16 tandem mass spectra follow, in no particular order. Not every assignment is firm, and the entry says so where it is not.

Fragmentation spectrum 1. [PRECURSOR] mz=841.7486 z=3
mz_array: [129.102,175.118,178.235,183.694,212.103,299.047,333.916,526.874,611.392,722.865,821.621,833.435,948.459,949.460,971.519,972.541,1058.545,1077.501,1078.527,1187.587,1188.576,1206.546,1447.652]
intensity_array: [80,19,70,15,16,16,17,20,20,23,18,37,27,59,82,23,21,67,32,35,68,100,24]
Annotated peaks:
- 175.118: y(1)
- 833.435: y(6)
- 948.459: y(7)
- 1077.501: y(8)
- 1206.546: y(9)
- 611.392: b(5)
- 971.519: b(9)
- 1058.545: b(10)
- 1187.587: b(11)
- 722.865: b(13)++
- 949.460: y(7) M+1
Potential peptides: {"RLILDSSADSEKEEDMVEWLR selected as M+2": "90%"}
Mods: none | Molecular formula: C107H173N29O39S | Intensity explained: 55%

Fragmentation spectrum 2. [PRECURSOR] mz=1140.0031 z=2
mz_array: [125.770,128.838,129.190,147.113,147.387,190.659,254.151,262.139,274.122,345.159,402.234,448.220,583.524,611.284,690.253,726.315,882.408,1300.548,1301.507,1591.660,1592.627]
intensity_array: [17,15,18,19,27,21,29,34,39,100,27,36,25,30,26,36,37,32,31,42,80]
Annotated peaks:
- 147.113: y(1)
- 262.139: y(2)
- 448.220: y(3)
- 611.284: y(4)
- 726.315: y(5)
- 882.408: y(7)
- 1300.548: y(11)
- 1591.660: y(14)
- 274.122: b(2)
- 345.159: b(3)
Potential peptides: {"LC[Carbamidomethyl]AVSGVGAYSSEN[Deamidated]GVDYWDK selected as M+1": "90%"}
Mods: carbamidomethylation on C2 and deamidation on N14 | Molecular formula: C99H144N24O36S | Intensity explained: 56%

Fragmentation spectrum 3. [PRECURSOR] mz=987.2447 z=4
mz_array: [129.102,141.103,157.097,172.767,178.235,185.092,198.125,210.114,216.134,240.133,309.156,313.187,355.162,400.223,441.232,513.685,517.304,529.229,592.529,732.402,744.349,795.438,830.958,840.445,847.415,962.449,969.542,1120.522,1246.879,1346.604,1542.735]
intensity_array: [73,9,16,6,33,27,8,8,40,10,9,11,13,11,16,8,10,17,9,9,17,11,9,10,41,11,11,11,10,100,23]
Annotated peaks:
- 517.304: y(4)
- 732.402: y(6)
- 847.415: y(7)
- 962.449: y(8)
- 1120.522: y(10)
- 1346.604: y(12)
- 1542.735: y(14)
- 185.092: b(2)
- 400.223: b(4)
- 840.445: b(8)
- 795.438: b(16)++
- 830.958: b(17)++
- 129.102: y(1)-H2O
- 240.133: b(5)-H2O++
- 157.097: a(2)
- 198.125: SK-H2O internal
- 216.134: SK internal
- 313.187: PSK internal
- 355.162: PAAD internal
- 529.229: PTQSD internal
Potential peptides: {"SPSKPTELKPAPAADVAPTQSDSKPVPESAN[Deamidated]DSQLQEK": "85%"}
Mods: deamidation on N31 | Molecular formula: C168H273N45O64 | Intensity explained: 77% | Taxon: Trichoplusia ni

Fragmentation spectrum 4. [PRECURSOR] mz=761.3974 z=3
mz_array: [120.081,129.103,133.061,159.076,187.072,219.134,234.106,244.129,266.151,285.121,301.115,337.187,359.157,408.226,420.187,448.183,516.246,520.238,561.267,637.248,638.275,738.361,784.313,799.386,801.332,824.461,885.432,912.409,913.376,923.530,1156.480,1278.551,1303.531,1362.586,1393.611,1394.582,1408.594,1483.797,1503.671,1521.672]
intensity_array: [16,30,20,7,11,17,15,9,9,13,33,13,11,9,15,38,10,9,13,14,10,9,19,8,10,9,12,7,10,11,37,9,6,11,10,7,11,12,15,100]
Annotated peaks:
- 133.061: y(1)
- 234.106: y(2)
- 187.072: b(2)
- 301.115: b(3)
- 448.183: b(4)
- 561.267: b(5)
- 1483.797: b(14)
- 516.246: y(6)-H2O
- 159.076: a(2)
- 420.187: a(4)
- 266.151: PPA internal
- 337.187: PPAA internal
- 408.226: PPAAA internal
- 120.081: imm(F)
Potential peptides: {"DANFIVTAIKPAQNPPAAAASTN": "90%"}
Mods: none | Molecular formula: C100H160N28O33 | Intensity explained: 35% | Taxon: Trichoplusia ni

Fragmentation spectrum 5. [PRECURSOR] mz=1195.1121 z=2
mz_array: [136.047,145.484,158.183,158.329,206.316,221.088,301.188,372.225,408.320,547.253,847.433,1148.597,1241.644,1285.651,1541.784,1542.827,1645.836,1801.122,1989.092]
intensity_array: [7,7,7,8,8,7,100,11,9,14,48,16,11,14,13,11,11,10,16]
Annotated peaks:
- 301.188: y(3)
- 372.225: y(4)
- 847.433: y(8)
- 1148.597: y(11)
- 1285.651: y(12)
- 547.253: PTYNA internal
Potential peptides: {"AADTSGQLLVFHTSLPTYNAPGK selected as M+1": "60%"}

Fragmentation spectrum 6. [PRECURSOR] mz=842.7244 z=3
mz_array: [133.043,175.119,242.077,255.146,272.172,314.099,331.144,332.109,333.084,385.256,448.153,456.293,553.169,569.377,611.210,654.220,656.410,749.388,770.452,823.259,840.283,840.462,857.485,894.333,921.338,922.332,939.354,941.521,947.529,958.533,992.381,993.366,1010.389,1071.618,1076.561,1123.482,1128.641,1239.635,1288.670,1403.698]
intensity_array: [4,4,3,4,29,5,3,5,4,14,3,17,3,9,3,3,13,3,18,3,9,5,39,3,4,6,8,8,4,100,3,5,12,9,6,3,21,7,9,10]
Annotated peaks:
- 175.119: y(1)
- 272.172: y(2)
- 385.256: y(3)
- 456.293: y(4)
- 569.377: y(5)
- 656.410: y(6)
- 770.452: y(7)
- 857.485: y(8)
- 958.533: y(9)
- 1071.618: y(10)
- 1128.641: y(11)
- 1288.670: y(12)
- 1403.698: y(13)
- 448.153: b(4)
- 611.210: b(5)
- 840.283: b(7)
- 939.354: b(8)
- 1010.389: b(9)
- 1123.482: b(10)
- 255.146: y(2)-NH3
- 840.462: y(8)-NH3
- 823.259: b(7)-NH3
- 921.338: b(8)-H2O
- 922.332: b(8)-NH3
- 992.381: b(9)-H2O
- 993.366: b(9)-NH3
- 331.144: C[Carbamidomethyl]GI internal
- 553.169: C[Carbamidomethyl]YND internal
- 133.043: imm(C(cam))
Potential peptides: {"ADTC[Carbamidomethyl]YNDVALDC[Carbamidomethyl]GITSNSLALPR": "99%"}
Mods: carbamidomethylation on C4 and carbamidomethylation on C12 | Molecular formula: C104H168N30O39S2 | Intensity explained: 88% | Taxon: Trichoplusia ni

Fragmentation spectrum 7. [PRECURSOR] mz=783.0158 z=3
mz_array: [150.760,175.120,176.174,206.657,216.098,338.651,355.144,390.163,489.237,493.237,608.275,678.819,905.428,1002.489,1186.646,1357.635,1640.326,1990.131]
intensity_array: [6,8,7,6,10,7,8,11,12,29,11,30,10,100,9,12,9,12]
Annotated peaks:
- 175.120: y(1)
- 493.237: y(5)
- 608.275: y(6)
- 905.428: y(9)
- 1002.489: y(10)
- 678.819: y(13)++
- 216.098: a(2)
- 355.144: C[Carbamidomethyl]PP internal
- 489.237: PYEV internal
Potential peptides: {"DQPYEVVC[Carbamidomethyl]PPC[Carbamidomethyl]PPSIN[Deamidated]SSSGR": "90%"}
Mods: carbamidomethylation on C8, carbamidomethylation on C11 and deamidation on N16 | Molecular formula: C98H151N27O36S2 | Intensity explained: 73% | Taxon: Trichoplusia ni

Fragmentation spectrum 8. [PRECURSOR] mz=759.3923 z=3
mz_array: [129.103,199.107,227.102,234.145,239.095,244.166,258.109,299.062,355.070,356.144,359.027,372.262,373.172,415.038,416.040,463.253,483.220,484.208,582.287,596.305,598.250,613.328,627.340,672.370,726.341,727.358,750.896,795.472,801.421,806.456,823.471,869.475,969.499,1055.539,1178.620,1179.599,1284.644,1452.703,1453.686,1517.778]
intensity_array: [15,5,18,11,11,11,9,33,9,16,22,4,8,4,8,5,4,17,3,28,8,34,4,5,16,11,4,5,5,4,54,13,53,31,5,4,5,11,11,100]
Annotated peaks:
- 244.166: y(2)
- 372.262: y(3)
- 672.370: y(6)
- 801.421: y(7)
- 969.499: y(9)
- 1452.703: y(13)
- 613.328: b(5)
- 823.471: b(7)
- 1178.620: b(10)
- 129.103: y(1)-H2O
- 596.305: b(5)-NH3
- 795.472: a(7)
- 356.144: PEE internal
- 483.220: PAENA internal
- 484.208: PEEQ internal
- 598.250: PAENAD internal
Potential peptides: {"KIQENPLPEEQPAENADKPK selected as M+1": "90%"}
Mods: none | Molecular formula: C98H159N27O35 | Intensity explained: 44%

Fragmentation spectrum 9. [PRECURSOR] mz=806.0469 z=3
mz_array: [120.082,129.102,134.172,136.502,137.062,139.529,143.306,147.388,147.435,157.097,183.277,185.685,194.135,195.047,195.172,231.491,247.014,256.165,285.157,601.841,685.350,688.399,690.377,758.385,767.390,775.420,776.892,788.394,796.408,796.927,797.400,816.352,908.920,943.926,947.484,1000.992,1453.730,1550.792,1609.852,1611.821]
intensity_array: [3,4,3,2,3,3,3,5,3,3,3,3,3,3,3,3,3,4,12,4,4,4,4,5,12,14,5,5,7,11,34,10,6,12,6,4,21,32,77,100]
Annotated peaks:
- 688.399: y(6)
- 775.420: y(7)
- 947.484: y(9)
- 816.352: y(15)++
- 943.926: y(18)++
- 157.097: b(2)
- 285.157: b(3)
- 129.102: a(2)
Potential peptides: {"GVQMIAALMDDADHGDSLLDATR selected as M+1": "90%"}
Mods: none | Molecular formula: C99H163N29O37S2 | Intensity explained: 15% | Taxon: Trichoplusia ni

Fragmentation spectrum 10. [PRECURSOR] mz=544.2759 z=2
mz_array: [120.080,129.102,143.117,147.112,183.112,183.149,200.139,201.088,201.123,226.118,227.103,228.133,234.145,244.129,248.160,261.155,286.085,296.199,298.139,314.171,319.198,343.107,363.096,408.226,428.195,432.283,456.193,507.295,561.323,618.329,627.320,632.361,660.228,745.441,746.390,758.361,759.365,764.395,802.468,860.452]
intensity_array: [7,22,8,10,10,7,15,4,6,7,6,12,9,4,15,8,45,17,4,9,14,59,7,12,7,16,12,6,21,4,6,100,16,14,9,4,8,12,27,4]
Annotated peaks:
- 147.112: y(1)
- 248.160: y(2)
- 319.198: y(3)
- 432.283: y(4)
- 561.323: y(5)
- 632.361: y(6)
- 745.441: y(7)
- 802.468: y(8)
- 286.085: b(3)
- 343.107: b(4)
- 456.193: b(5)
- 129.102: y(1)-H2O
- 428.195: a(5)
- 201.088: AE internal
- 314.171: LAE internal
Potential peptides: {"C[Pyro-carbamidomethyl]AAGLAELATK": "70%"}

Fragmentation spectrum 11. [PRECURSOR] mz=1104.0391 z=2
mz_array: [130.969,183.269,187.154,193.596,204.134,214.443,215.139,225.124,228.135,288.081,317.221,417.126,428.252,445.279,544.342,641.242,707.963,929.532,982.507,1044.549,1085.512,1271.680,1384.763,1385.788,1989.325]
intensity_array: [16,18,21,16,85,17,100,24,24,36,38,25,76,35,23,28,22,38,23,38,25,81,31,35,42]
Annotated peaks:
- 204.134: y(2)
- 317.221: y(3)
- 445.279: y(4)
- 544.342: y(5)
- 929.532: y(8)
- 1044.549: y(9)
- 1271.680: y(11)
- 1384.763: y(12)
- 428.252: y(4)-NH3
- 225.124: b(2)-H2O
- 641.242: b(6)-H2O
- 215.139: a(2)
- 228.135: LN internal
- 417.126: DDGE internal
Potential peptides: {"EIDDGEYLNLDHFTVQLGK selected as M+1": "90%"}
Mods: none | Molecular formula: C98H148N24O34 | Intensity explained: 71% | Taxon: Trichoplusia ni

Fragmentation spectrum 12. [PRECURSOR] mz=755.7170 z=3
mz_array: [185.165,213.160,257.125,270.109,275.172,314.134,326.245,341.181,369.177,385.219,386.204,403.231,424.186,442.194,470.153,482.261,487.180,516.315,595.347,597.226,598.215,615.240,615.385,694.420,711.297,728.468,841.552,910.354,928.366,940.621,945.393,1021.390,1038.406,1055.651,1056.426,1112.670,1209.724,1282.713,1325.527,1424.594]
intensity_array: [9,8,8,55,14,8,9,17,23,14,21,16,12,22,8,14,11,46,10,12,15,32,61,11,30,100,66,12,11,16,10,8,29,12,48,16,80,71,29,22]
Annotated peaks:
- 275.172: y(2)
- 403.231: y(3)
- 516.315: y(4)
- 615.385: y(5)
- 728.468: y(6)
- 841.552: y(7)
- 940.621: y(8)
- 1055.651: y(9)
- 1112.670: y(10)
- 1209.724: y(11)
- 487.180: b(5)
- 615.240: b(6)
- 928.366: b(9)
- 1056.426: b(10)
- 1325.527: b(13)
- 1424.594: b(14)
- 385.219: y(3)-H2O
- 386.204: y(3)-NH3
- 470.153: b(5)-NH3
- 597.226: b(6)-H2O
- 598.215: b(6)-NH3
- 910.354: b(9)-H2O
- 1038.406: b(10)-H2O
- 185.165: VI-CO internal
- 213.160: VI internal
- 257.125: QQ internal
- 270.109: PGD internal
- 314.134: PDT internal
- 326.245: VII internal
- 369.177: PGDV internal
- 442.194: QPDT internal
- 482.261: PGDVI internal
- 595.347: PGDVII internal
Potential peptides: {"GEGDQQPDTQPGDVIIVLQQK": "99%"}
Mods: none | Molecular formula: C96H157N27O36 | Intensity explained: 85%

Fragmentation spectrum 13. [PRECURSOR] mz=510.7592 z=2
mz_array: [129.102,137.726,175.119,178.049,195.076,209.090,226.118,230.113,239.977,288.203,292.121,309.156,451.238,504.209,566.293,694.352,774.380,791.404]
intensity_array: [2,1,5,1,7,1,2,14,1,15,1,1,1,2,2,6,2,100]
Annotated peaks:
- 175.119: y(1)
- 288.203: y(2)
- 566.293: y(4)
- 694.352: y(5)
- 791.404: y(6)
- 230.113: b(2)
- 774.380: y(6)-NH3
- 309.156: b(3)-H2O
- 226.118: QP internal
- 504.209: PQYN[Deamidated] internal
Potential peptides: {"TQPQYN[Deamidated]LR": "98%"}
Mods: deamidation on N6 | Molecular formula: C44H69N13O15 | Intensity explained: 91%

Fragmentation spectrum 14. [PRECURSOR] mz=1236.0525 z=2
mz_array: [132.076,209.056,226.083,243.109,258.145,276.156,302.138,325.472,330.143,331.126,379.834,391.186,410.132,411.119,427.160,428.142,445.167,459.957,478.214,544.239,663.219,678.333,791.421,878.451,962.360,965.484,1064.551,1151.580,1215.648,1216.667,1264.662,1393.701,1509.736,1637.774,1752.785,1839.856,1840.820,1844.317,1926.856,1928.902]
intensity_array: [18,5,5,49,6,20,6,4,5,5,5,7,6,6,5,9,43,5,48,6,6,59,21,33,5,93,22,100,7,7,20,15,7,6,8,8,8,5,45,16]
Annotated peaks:
- 276.156: y(2)
- 391.186: y(3)
- 478.214: y(4)
- 678.333: y(6)
- 791.421: y(7)
- 878.451: y(8)
- 965.484: y(9)
- 1064.551: y(10)
- 1151.580: y(11)
- 1264.662: y(12)
- 1393.701: y(13)
- 1637.774: y(15)
- 1752.785: y(16)
- 1839.856: y(17)
- 1926.856: y(18)
- 243.109: b(2)
- 330.143: b(3)
- 445.167: b(4)
- 544.239: b(5)
- 962.360: b(9)
- 258.145: y(2)-H2O
- 226.083: b(2)-NH3
- 427.160: b(4)-H2O
- 428.142: b(4)-NH3
- 331.126: QSD internal
Potential peptides: {"NQSDVSSDEDEISVSSLSISDEK selected as M+1": "99%"}
Mods: none | Molecular formula: C98H160N26O48 | Intensity explained: 85% | Taxon: Trichoplusia ni

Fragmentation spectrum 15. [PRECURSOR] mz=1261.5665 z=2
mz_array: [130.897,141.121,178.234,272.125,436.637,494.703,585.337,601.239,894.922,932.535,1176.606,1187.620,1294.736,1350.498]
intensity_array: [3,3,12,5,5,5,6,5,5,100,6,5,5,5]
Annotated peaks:
- 585.337: y(5)
- 932.535: y(8)
- 1176.606: y(10)
- 272.125: b(3)
Potential peptides: {"GDVFSYAEDDM[Oxidation]VEDPHLSTHLK selected as M+1": "60%"}

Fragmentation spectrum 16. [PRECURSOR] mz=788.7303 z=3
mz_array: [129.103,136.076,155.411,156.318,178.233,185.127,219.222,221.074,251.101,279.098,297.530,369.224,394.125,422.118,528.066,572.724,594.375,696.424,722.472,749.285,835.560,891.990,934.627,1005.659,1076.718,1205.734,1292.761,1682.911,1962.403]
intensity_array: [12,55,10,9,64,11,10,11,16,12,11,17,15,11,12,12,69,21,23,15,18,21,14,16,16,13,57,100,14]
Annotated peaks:
- 369.224: y(3)
- 594.375: y(5)
- 722.472: y(6)
- 835.560: y(7)
- 934.627: y(8)
- 1005.659: y(9)
- 1205.734: y(11)
- 1292.761: y(12)
- 696.424: y(13)++
- 1682.911: y(15)
- 279.098: b(2)
- 394.125: b(3)
- 251.101: a(2)
- 136.076: imm(Y)
Potential peptides: {"YDDSTVC[Carbamidomethyl]MVSEAAVLKPKPPR selected as M+1": "99%"}
Mods: carbamidomethylation on C7 | Molecular formula: C102H167N27O33S2 | Intensity explained: 65% | Taxon: Trichoplusia ni

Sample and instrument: The study covers Spodoptera frugiperda and Trichoplusia ni. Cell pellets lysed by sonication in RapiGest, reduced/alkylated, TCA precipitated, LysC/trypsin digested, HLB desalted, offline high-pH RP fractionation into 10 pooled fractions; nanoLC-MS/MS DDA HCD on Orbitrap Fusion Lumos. Protease: trypsin. Fragment m/z values are singly charged equivalents where a charge could be assigned, and as recorded otherwise.